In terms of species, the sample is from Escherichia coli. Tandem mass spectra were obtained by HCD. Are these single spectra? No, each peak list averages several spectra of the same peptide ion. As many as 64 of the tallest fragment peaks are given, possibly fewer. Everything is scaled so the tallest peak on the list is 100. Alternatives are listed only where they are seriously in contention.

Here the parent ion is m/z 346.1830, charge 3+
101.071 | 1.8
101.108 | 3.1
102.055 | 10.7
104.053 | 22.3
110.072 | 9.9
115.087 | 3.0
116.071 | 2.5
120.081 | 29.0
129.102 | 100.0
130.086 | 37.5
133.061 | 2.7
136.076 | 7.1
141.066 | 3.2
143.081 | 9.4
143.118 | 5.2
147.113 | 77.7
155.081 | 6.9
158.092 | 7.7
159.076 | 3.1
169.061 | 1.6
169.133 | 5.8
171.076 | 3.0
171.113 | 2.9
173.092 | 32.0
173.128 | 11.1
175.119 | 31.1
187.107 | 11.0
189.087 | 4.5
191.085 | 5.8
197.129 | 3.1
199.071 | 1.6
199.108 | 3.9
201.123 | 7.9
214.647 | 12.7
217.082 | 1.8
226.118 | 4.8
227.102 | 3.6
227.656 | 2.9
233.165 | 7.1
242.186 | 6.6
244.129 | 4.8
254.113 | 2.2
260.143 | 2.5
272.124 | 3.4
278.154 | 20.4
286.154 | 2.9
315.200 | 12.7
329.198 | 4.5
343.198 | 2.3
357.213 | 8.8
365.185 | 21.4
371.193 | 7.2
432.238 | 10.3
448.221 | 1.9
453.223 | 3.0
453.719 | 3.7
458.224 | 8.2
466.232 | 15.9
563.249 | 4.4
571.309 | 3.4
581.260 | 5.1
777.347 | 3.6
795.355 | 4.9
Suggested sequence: LKDVDTSMK (0.99)
Modified residues: none
Elemental formula: C43H77N11O16S
Matched intensity: 55%
Bonds covered: 7 of 8
Protein: UDP-N-acetylglucosamine 1-carboxyvinyltransferase (murA, P0A749)
Taxon: Escherichia coli
Residues whose order the peaks leave open: L1-K2
Fragment assignments:
101.108 immonium K
104.053 immonium M
129.102 y1-H2O
130.086 y1-NH3
147.113 y1
242.186 b2
260.143 y2-H2O
278.154 y2
286.154 b5^2+
343.198 int. KDV
357.213 b3
365.185 y3
371.193 b7-H2O^2+
448.221 y4-H2O
453.223 y8-H2O^2+
453.719 y8-NH3^2+
458.224 int. KDVD
466.232 y4
563.249 y5-H2O
571.309 b5
581.260 y5
777.347 y7-H2O
795.355 y7